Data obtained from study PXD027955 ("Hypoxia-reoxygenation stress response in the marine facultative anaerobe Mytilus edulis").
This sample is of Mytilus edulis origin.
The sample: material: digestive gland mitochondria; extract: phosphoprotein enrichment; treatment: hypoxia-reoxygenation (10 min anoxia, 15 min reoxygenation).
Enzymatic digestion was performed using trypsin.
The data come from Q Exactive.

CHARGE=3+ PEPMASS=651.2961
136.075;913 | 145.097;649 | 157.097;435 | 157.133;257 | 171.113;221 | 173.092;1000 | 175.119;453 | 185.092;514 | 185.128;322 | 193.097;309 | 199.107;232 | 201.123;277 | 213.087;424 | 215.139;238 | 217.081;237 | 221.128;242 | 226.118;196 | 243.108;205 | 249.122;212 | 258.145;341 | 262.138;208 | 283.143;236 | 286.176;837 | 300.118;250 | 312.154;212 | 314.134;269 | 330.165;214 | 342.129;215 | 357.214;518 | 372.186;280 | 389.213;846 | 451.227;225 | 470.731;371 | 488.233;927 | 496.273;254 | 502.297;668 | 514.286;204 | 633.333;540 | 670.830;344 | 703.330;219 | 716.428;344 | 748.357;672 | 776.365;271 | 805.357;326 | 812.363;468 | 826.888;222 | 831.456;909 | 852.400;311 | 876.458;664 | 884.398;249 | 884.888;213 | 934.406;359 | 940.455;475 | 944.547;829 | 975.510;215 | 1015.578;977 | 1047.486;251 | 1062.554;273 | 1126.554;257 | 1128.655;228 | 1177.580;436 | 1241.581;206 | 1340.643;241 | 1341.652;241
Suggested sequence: SPDTFYDSVKDM[Oxidation]VFER
ID confidence: 0.99
PTMs: oxidation on M12; Monoisotopic mass: 1950.8669 Da; Share of listed intensity explained: 36%; Bonds covered: 9 of 15; Organism: Mytilus edulis; Precursor neutral mass: 1950.866 Da
Assigned peaks:
- immonium Y, 136.075
- a(2), 157.097
- y(1), 175.119
- b(2), 185.092
- y(3)(2+), 226.118
- b(3), 300.118
- internal PDT, 314.134
- y(3), 451.227
- y(7)(2+), 470.731
- y(5)-CH4SO, 633.333
- y(6)-CH4SO, 748.357
- y(12)(2+), 776.365
- y(6), 812.363
- y(13)(2+), 826.888
- y(14)-CH4SO(2+), 852.400
- y(7)-CH4SO, 876.458
- y(14)(2+), 884.398
- y(7), 940.455
- y(9)-CH4SO, 1062.554
- y(9), 1126.554
- y(10)-CH4SO, 1177.580
- y(10), 1241.581
- y(11)-CH4SO, 1340.643
- y(11)-CH4SO iso1, 1341.652